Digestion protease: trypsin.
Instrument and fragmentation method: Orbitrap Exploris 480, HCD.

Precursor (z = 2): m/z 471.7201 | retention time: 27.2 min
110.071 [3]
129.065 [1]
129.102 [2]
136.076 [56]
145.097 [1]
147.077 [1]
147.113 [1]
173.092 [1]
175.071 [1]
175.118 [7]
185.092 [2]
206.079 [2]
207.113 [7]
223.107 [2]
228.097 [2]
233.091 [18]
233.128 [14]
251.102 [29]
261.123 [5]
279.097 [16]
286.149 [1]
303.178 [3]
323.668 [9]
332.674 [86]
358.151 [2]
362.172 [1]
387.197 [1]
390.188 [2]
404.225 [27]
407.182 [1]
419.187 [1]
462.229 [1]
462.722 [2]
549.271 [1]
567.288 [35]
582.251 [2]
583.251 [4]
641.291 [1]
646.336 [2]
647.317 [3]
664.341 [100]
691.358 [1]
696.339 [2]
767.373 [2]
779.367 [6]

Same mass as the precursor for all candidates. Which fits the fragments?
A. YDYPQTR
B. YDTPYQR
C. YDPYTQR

YDPYTQR, candidate C.

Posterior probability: 0.99
Matched peaks: y1 at 175.118 | y2 at 303.178 | y3 at 404.225 | y4 at 567.288 | y5 at 664.341 | y5++ at 332.674 | y6 at 779.367 | y6++ at 390.188 | b2 at 279.097 | y2-NH3 at 286.149 | y3-NH3 at 387.197 | y5-H2O at 646.336 | y5-NH3 at 647.317 | y5-H2O++ at 323.668 | a2 at 251.102 | internal-PY-CO at 233.128 | internal-PY at 261.123 | internal-PYT at 362.172 | immonium Y at 136.076